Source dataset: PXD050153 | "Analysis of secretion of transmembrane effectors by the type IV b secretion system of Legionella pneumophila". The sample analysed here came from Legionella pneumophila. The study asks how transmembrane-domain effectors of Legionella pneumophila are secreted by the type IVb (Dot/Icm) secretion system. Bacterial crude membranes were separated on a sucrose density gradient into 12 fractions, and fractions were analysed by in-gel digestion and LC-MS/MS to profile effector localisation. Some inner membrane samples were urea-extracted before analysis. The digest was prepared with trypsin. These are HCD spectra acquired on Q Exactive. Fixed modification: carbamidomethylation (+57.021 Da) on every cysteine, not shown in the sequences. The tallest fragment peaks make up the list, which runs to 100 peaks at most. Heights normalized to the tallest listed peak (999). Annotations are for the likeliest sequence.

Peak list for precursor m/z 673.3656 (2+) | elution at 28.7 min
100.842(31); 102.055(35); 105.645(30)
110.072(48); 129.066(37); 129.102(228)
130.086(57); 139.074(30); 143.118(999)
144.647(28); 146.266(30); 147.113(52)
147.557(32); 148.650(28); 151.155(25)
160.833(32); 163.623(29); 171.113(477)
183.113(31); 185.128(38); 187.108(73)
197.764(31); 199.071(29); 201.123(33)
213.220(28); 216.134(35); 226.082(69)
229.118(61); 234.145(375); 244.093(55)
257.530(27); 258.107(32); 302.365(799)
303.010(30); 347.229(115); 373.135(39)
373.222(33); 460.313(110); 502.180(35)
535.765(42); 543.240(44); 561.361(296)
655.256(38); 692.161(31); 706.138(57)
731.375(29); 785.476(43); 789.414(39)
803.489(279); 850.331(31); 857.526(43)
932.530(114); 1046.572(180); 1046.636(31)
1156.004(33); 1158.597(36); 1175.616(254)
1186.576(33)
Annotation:
147.113: y1
234.145: y2
347.229: y3
460.313: y4
561.361: y5
803.489: y7
932.530: y8
1046.572: y9
1175.616: y10
171.113: b2
543.240: b5
129.102: y1-H2O
130.086: y1-NH3
216.134: y2-H2O
785.476: y7-H2O
1158.597: y10-NH3
655.256: b6-NH3
143.118: a2
183.113: internal IS-H2O
201.123: internal IS
226.082: internal EN-H2O
229.118: internal VE
244.093: internal EN
373.135: internal ENE
502.180: internal ENEE
102.055: immonium E
Top candidate: AVENEEITLISK
P(correct): 99%
Share of listed intensity explained: 69%
Bond coverage: 9 of 11
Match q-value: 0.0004
Protein match: Type 4 coupling protein DotL (dotL, Q5ZYC6)
Protein positions: 622-633
Organism: Legionella pneumophila